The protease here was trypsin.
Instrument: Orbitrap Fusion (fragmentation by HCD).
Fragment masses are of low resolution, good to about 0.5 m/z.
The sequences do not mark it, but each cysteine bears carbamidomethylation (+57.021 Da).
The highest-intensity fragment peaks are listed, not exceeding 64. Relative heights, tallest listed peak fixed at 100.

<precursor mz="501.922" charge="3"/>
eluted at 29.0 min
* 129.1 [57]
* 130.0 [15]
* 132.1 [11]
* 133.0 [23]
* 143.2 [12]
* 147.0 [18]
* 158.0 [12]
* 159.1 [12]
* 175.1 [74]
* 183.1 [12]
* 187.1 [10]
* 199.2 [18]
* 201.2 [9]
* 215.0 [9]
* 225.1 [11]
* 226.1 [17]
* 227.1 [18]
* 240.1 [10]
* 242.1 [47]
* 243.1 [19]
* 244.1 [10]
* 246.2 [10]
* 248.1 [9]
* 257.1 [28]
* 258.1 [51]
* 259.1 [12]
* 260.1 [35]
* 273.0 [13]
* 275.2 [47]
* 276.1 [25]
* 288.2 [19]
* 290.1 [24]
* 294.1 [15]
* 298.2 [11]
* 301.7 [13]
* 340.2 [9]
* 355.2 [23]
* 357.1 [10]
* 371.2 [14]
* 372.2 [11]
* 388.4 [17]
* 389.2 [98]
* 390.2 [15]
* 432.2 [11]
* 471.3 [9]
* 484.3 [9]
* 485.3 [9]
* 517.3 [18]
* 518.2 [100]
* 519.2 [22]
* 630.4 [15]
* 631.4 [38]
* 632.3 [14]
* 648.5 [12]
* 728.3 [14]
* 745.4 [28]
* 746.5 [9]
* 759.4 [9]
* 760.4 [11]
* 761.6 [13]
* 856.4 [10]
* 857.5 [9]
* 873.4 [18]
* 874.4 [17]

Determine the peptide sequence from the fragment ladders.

Precursor (3+) at m/z 501.922: neutral mass 1502.744 Da.

The y-ion series, read from the C-terminus, with a start of 19.018 (water plus a proton):
y1 175.1: +156.1 = R
y2 290.1: +115.0 = D
y3 389.2: +99.1 = V
y4 518.2: +129.0 = E
y5 631.4: +113.2 = L/I
y6 745.4: +114.0 = N
What remains between the final y ion and the whole peptide (MH+)? 758.4 = residues not identified by this step

b ions read from the N-terminal end; the starting point is a proton (1.007):
b2 242.1: +241.1 = perhaps K/Q + L/I (order unknown)
b3 357.1: +115.0 = D
b4 517.3: +160.2 = C(+57.02)
b5 630.4: +113.1 = L/I
b6 759.4: +129.0 = E
b7 873.4: +114.0 = N

Combined: [gap 241.1]DCLENLEVDR. These steps give only the mass of each gap. Mass does not tell L from I, so L stands for either.

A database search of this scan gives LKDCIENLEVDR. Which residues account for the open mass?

241.1 Da is LK, whose residues add up to 241.179.
The whole peptide comes to 1502.740 Da, against 1502.744 measured.

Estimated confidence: secure
Fragment assignments: 175.1 (y(1)); 242.1 (b(2)); 290.1 (y(2)); 340.2 (b(3)-NH3); 357.1 (b(3)); 371.2 (y(3)-H2O or b(6)-H2O 2+); 389.2 (y(3)); 390.2 (y(3) iso1); 517.3 (b(4)); 518.2 (y(4)); 519.2 (y(4) iso1); 630.4 (b(5)); 631.4 (y(5)); 632.3 (y(5) iso1); 745.4 (y(6)); 746.5 (y(6) iso1); 759.4 (b(6)); 873.4 (b(7))